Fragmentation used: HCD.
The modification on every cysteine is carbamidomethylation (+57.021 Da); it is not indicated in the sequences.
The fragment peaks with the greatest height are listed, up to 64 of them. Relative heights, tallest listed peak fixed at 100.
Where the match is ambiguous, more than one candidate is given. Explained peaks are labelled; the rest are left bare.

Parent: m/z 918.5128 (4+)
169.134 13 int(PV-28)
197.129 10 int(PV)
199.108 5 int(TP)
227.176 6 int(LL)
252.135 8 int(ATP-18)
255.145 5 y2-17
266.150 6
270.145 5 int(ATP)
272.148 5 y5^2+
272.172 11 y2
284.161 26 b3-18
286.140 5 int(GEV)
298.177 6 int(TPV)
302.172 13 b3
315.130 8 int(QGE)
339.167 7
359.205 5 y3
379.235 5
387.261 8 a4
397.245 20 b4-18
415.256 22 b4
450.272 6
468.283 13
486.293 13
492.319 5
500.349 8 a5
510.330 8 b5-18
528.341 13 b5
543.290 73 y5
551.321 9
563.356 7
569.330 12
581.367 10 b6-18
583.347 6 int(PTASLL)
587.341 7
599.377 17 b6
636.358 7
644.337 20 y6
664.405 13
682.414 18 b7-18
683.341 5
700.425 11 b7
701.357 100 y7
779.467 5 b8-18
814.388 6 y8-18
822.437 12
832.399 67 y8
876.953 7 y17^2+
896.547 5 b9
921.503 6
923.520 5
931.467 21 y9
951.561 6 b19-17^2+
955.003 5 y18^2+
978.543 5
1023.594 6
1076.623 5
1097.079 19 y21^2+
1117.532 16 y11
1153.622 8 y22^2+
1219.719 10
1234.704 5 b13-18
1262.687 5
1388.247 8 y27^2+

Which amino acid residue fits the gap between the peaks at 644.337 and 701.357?
The difference is 57.020, which corresponds to glycine (G), residue mass 57.021.

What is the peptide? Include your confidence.
LSTLLATPVPTASLLGNLRPPSLLQGEVMGTPSSPR (prob. 99%)

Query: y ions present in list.
y2, y3, y5, y6, y7, y8, y9, y11, y17, y18, y21, y22 and y27.

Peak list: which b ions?
b3, b4, b5, b6, b7 and b9.

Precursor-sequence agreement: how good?
The expected m/z is 918.5105, making the error +2.5 ppm.

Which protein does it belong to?
von Willebrand factor C and EGF domain-containing protein (VWCE, Q96DN2), residues 337 to 372.